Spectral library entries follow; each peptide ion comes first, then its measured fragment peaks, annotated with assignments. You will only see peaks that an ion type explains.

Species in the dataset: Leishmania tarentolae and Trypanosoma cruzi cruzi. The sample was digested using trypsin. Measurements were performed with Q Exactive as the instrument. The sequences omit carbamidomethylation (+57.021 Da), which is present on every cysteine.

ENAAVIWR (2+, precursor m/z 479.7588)
```
474.282   100% (y3)
573.351   83% (y4)
297.119   76% (b3-18)
644.389   57% (y5)
226.082   51% (b2-18)
361.198   47% (y2)
175.119   45% (y1)
368.157   39% (b4-18)
715.425   38% (y6)
84.045   33% (E-18 immonium)
102.055   30% (a1)
244.093   29% (b2)
72.081   21% (V immonium)
344.172   17% (y2-17)
315.131   12% (b3)
86.097   11% (L/I immonium)
216.097   7% (a2)
143.118   7% (int(AV-28))
158.093   6% (y1-17)
386.168   5% (b4)
242.149   5% (int(AAV))
115.087   4% (int(AA-28))
467.221   4% (b5-18)
369.142   4% (b4-17)
87.056   4% (N immonium)
171.112   4% (int(AV))
227.066   4% (b2-17)
143.082   4% (int(AA))
159.092   4% (W immonium)
157.108   4% (y1-18)
186.087   3% (int(NA))
457.256   3% (y3-17)
829.465   3% (y7)
300.171   3% (int(IW))
257.124   3% (int(NAA))
```
Conf.: confident